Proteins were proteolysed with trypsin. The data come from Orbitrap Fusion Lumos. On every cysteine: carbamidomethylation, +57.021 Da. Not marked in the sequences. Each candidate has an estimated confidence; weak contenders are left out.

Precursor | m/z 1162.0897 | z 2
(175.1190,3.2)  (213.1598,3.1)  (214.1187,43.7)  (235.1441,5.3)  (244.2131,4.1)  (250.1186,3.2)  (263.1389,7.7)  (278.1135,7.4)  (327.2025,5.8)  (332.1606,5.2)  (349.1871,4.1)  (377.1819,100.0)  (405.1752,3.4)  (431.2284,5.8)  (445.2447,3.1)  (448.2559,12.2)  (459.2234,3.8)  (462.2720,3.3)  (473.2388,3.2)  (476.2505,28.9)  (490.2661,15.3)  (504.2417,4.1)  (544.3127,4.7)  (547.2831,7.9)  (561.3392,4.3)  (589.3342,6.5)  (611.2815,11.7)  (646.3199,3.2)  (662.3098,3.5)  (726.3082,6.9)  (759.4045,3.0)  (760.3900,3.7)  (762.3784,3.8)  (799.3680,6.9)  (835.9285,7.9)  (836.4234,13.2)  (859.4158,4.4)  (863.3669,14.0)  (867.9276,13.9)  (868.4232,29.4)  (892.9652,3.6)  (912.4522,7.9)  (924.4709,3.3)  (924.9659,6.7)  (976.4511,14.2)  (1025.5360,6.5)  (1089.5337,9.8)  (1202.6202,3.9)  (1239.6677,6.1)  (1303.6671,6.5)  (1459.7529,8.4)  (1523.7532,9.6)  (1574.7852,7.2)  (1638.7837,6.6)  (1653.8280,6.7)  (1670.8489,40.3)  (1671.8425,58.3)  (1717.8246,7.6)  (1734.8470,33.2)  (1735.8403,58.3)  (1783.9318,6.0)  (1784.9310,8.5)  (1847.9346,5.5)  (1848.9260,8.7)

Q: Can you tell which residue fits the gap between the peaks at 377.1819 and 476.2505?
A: For a gap of 99.0686, the match is valine (V), with residue mass 99.0684.

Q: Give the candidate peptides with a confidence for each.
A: VNYVLPNGYTIILHDTM[+15.9949]TSR
Confidence: almost certain, 99%

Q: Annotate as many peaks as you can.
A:
377.1819	b3
1671.8425	y15-CH4SO isotope
1735.8403	y15 isotope
214.1187	b2
1670.8489	y15-CH4SO
1734.8470	y15
476.2505	b4
490.2661	internal-NYVL
976.4511	y8
863.3669	y7
867.9276	y15++
836.4234	y15-CH4SO++ isotope
448.2559	a4
611.2815	y5
1089.5337	y9
1523.7532	y13
1848.9260	y16 isotope
1784.9310	y16-CH4SO isotope
1459.7529	y13-CH4SO
547.2831	y5-CH4SO
912.4522	y8-CH4SO
835.9285	y15-CH4SO++
263.1389	internal-YV
1717.8246	y15-NH3
278.1135	internal-NY
726.3082	y6
799.3680	y7-CH4SO
924.9659	y16++ isotope
1025.5360	y9-CH4SO
589.3342	b5
1303.6671	y11
1239.6677	y11-CH4SO
1783.9318	y16-CH4SO
1847.9346	y16
235.1441	internal-YV-CO
859.4158	y15-NH3++
561.3392	a5
349.1871	a3
1202.6202	y10
762.3784	y13++
459.2234	b4-NH3
662.3098	y6-CH4SO
924.4709	y16++
175.1190	y1
646.3199	internal-PNGYTI
250.1186	internal-NY-CO
213.1598	internal-VL